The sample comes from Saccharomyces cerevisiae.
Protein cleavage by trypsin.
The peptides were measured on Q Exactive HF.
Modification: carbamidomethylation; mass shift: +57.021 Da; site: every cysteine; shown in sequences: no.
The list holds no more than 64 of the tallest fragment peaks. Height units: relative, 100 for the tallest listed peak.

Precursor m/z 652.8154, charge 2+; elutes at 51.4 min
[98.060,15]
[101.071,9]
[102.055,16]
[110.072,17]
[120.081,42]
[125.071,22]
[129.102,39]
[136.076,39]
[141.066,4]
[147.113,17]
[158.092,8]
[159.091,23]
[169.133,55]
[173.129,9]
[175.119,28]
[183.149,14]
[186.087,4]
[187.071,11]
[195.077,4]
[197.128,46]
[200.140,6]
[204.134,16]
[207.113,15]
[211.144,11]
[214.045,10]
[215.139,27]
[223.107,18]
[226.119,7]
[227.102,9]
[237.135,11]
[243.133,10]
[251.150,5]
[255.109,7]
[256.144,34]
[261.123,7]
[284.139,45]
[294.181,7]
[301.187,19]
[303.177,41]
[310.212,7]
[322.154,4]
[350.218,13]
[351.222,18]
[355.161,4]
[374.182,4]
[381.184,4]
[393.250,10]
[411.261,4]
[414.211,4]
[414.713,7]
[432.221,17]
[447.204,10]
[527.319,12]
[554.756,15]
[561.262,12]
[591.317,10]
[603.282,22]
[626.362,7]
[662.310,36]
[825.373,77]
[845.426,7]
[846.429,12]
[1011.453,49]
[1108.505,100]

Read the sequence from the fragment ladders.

The uncharged mass of the precursor at m/z 652.8154 (2+) is 1303.616 Da.

y ladder, read from the C-terminal end, beginning with water plus a proton (19.018):
y1 175.119: +156.101 = R
y2 303.177: +128.058 = Q
y3 432.221: +129.044 = E
y4 561.262: +129.041 = E
y5 662.310: +101.048 = T
y6 825.373: +163.063 = Y
y7 1011.453: +186.080 = W
y8 1108.505: +97.052 = P
Intact peptide (MH+) less the final y ion: 196.12 = a mass that would fit P + V

Reading the b ions from the N-terminus, with a proton (1.007) as the start:
b2 197.128: +196.121 = a mass that would fit P + V
b3 294.181: +97.053 = P

Putting the steps together: [196.121]PWYTEEQR. This is not a full sequence.

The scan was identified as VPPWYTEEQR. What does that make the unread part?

- VP: calculated 196.121, observed 196.121
Total: 1303.620 Da calculated, 1303.616 Da from the precursor.

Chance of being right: 99%
Explained peaks:
1108.505: y8
825.373: y6
169.133: a2
1011.453: y7
197.128: b2
284.139: internal PW
303.177: y2
136.076: imm. Y
662.310: y5
256.144: internal PW-CO
175.119: y1
159.091: imm. W
603.282: y9^2+
432.221: y3
102.055: imm. E
554.756: y8^2+
561.262: y4
447.204: internal PWY
101.071: imm. Q
158.092: y1-NH3
294.181: b3
414.211: y3-H2O